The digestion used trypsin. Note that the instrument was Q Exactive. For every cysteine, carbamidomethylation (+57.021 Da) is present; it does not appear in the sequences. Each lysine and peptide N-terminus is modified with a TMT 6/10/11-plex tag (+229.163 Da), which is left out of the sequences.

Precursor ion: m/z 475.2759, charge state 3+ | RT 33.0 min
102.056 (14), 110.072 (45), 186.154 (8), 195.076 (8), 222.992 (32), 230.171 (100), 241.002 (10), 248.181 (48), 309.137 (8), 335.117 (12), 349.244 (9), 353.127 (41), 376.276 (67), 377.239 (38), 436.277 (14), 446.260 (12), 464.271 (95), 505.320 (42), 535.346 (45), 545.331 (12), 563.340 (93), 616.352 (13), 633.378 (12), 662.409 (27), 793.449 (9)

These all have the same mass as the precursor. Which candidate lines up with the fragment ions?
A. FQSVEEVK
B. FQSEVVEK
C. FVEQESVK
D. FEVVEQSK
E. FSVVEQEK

Candidate E, FSVVEQEK. Matching b and y ions: 2 for A, 3 for B, 2 for C, 2 for D and 7 for E.

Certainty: 0.99
Peaks accounted for:
230.171 → intact tag
464.271 → b_2
563.340 → b_3
376.276 → y_1
535.346 → a_3
505.320 → y_2
377.239 → b_1
662.409 → b_4
436.277 → a_2
102.056 → imm E
616.352 → y_3-NH3
633.378 → y_3
545.331 → b_3-H2O
446.260 → b_2-H2O
349.244 → a_1